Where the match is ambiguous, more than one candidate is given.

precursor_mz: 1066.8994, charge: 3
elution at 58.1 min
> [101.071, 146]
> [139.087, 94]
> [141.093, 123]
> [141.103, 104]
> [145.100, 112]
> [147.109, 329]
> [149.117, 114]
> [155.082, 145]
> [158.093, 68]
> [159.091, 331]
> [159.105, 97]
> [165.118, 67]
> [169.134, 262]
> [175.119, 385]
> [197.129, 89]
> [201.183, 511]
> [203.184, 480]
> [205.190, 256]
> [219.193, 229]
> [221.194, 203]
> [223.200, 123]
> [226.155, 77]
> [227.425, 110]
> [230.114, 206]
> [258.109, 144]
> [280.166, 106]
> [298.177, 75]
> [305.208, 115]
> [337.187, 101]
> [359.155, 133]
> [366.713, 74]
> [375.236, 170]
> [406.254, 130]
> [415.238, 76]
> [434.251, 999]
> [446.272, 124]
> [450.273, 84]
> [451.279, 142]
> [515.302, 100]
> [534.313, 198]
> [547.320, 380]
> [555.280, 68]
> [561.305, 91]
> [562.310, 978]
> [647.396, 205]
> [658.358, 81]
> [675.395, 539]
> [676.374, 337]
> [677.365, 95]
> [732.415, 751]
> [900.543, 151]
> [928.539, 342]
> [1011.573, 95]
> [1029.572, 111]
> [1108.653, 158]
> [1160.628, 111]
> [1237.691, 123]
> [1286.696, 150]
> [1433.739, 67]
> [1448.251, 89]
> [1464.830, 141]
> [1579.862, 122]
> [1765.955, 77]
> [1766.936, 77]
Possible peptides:
* [iTRAQ8plex]-EQLGPVTQEFWDNLEK[iTRAQ8plex]ETASLR, probability 99%
Modified residues: an iTRAQ 8-plex tag on the N-terminus and an iTRAQ 8-plex tag on K16
Elemental formula: C128[13C]14H224N36[15N]2O45
Calculated monoisotopic mass: 3197.6818 Da
Error: -1.7 ppm
Intensity explained: 67%
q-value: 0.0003
Labelled peaks: 101.071 Imm-Q, 155.082 internal GP, 158.093 y1-NH3, 159.091 Imm-W, 169.134 internal PV-CO, 175.119 y1, 197.129 internal PV, 230.114 internal TQ, 258.109 internal QE, 280.166 internal PVT-H2O, 298.177 internal PVT, 359.155 internal TQE, 375.236 y3, 406.254 a1, 434.251 b1, 446.272 y4, 534.313 a2, 547.320 y5, 555.280 internal PVTQE, 562.310 b2, 647.396 a3, 658.358 y6-H2O, 675.395 b3, 676.374 y6, 732.415 b4, 900.543 a6, 928.539 b6, 1011.573 b7-H2O, 1029.572 b7, 1108.653 y7, 1237.691 y8, 1286.696 b9, 1433.739 b10, 1464.830 y10, 1579.862 y11, 1765.955 y12

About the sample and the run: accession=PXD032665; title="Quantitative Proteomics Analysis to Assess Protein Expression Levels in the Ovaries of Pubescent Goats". Sample species: Capra hircus. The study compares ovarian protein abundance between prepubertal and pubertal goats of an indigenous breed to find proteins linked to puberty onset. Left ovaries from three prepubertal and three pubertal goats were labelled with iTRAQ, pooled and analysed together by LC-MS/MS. Conditions of this sample: strain: Anhui white goat; material: ovary; itraq mix: prepubertal and pubertal ovaries. The protease used was trypsin. The instrument was Q Exactive HF.